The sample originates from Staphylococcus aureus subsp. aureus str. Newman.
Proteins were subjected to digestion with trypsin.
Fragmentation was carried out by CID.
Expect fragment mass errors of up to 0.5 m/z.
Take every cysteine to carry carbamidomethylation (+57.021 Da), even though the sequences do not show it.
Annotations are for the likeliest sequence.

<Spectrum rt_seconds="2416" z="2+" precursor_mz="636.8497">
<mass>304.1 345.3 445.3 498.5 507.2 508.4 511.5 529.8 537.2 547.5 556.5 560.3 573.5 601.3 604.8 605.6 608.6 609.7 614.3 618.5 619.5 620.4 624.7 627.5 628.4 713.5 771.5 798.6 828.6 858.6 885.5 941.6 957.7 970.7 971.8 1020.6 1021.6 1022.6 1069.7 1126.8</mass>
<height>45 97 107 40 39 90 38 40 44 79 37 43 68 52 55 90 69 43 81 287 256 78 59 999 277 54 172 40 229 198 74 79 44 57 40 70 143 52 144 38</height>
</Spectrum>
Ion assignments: 445.3 y4; 560.3 y5 +D; 345.3 y6++ +E; 713.5 b6; 828.6 b7 +D; 941.6 b8 +I; 1069.7 b9 +Q; 1126.8 b10 +G; 885.5 y8-H2O; 556.5 a5; 627.5 p-H2O++
Best hit: VNRLTEDIQGK, 99%
Bond coverage: 6 of 10; From protein: UPF0478 protein SAV1739 (SAV1739, Q99TC5); Taxon: Staphylococcus aureus; Observed mass: 1271.685 Da; Order not shown by the fragments: V1-T5